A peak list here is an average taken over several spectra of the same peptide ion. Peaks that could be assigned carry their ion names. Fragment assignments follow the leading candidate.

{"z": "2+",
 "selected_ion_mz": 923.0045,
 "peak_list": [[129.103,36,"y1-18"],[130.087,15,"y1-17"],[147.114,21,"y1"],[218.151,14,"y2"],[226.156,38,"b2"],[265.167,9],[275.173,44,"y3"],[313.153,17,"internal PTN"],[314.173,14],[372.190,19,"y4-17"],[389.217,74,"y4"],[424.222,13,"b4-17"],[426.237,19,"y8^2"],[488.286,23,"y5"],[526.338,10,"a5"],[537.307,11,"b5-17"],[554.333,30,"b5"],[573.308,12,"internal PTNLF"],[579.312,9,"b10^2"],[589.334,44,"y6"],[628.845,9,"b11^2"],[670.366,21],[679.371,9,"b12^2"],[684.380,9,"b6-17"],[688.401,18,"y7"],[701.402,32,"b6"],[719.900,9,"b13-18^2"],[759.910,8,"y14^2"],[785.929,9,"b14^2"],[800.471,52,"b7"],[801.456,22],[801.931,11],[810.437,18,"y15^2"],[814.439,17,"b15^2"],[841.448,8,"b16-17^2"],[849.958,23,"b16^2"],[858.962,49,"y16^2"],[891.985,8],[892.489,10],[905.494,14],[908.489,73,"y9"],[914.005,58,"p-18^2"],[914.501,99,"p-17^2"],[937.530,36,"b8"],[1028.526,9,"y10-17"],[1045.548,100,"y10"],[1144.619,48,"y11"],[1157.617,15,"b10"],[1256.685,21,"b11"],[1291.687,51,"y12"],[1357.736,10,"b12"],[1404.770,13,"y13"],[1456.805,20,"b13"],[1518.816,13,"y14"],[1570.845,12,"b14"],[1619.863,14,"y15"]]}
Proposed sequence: KPTNLFVHGYVTVNGAK
Posterior probability: 99%
Alternative assignments: none close
Modified residues: none
Chemical formula: C85H133N23O23
Explained intensity: 92%
Cleavages seen: 16 of 16

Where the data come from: Sample origin: Escherichia coli. Spectra were acquired by HCD fragmentation.